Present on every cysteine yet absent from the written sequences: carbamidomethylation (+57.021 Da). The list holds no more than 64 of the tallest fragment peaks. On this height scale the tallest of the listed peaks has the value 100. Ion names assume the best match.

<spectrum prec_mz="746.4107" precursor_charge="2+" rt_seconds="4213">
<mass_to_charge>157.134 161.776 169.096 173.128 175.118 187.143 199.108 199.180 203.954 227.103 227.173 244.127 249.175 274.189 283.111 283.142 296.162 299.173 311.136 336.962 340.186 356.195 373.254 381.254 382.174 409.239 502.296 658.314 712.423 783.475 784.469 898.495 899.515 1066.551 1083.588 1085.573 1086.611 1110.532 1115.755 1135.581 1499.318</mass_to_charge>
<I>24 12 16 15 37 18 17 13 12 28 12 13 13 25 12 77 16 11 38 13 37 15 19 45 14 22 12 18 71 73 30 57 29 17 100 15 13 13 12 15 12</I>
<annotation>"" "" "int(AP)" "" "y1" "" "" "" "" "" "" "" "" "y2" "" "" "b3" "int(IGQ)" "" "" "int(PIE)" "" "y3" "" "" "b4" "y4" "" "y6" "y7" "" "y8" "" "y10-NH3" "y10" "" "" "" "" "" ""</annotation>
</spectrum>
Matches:
  [Gln->pyro-Glu]-QLAIGQDAPIEVVR, probability 99%
Elemental formula: C66H110N18O21; Precursor error: -1.6 ppm; Explained intensity: 48%; Bond coverage: 9 of 13; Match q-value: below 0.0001; Observed mass: 1490.807 Da; Order taken from the database: Q1-A3, G5-Q6, P9-I10

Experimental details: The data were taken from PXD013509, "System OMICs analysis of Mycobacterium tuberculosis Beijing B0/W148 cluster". Species sampled: Mycobacterium tuberculosis. The sample: material: cells; medium: Middlebrook 7H9 with OADC; extract: whole-cell lysate, in-gel trypsin digest. Proteins were proteolysed with trypsin. Source instrument: Q Exactive.